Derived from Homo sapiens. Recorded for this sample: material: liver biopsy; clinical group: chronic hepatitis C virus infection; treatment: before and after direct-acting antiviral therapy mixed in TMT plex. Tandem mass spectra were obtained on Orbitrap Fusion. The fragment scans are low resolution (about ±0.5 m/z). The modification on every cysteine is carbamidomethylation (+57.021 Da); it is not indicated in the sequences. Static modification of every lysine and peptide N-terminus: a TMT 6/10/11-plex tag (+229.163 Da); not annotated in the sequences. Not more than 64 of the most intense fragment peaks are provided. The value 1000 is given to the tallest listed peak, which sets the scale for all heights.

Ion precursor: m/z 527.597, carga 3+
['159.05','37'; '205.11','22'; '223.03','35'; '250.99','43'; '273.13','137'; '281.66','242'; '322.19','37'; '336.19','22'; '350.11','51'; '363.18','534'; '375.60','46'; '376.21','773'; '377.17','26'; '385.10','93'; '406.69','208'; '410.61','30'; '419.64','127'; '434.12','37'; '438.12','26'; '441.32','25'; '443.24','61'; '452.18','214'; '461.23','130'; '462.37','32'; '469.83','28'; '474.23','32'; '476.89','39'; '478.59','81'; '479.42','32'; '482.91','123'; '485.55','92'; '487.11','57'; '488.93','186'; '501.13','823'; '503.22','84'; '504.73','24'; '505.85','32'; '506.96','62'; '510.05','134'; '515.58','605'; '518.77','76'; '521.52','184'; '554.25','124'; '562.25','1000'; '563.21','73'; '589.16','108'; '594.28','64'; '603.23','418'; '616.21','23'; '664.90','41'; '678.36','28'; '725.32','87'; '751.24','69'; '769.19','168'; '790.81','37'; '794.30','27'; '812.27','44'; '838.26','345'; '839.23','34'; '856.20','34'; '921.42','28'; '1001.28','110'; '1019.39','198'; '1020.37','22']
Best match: SSS(+79.97)PTSYWK, good; else SS(+79.97)SPTSYWK, speculative
Too few site-determining ions to place the modification firmly.
Matched intensity: 71%; Bond coverage: 6 of 8; Source protein: Unconventional myosin-XVIIIa (MYO18A, Q92614); Location: 2005-2013; Neutral mass: 1579.769 Da
Fragment matches (best match): 159.05 [Imm-W], 281.66 [y2++], 336.19 [b5-H3PO4++], 363.18 [y3++], 376.21 [y1+], 377.17 [y1+ 13C], 385.10 [b5++], 406.69 [y4++], 419.64 [b6-H2O++], 461.23 [b7-H3PO4++], 501.13 [b7-H2O++], 505.85 [y6++], 510.05 [b7++], 521.52 [precursor-H2O+++], 554.25 [b8-H3PO4++], 562.25 [y2+], 563.21 [y2+ 13C], 589.16 [y7++], 603.23 [b8++], 725.32 [y3+], 751.24 [b5-H2O+], 769.19 [b5+], 812.27 [y4+], 838.26 [b6-H2O+], 839.23 [b6-H2O+ 13C], 856.20 [b6+], 921.42 [b7-H3PO4+], 1001.28 [b7-H2O+], 1019.39 [b7+], 1020.37 [b7+ 13C]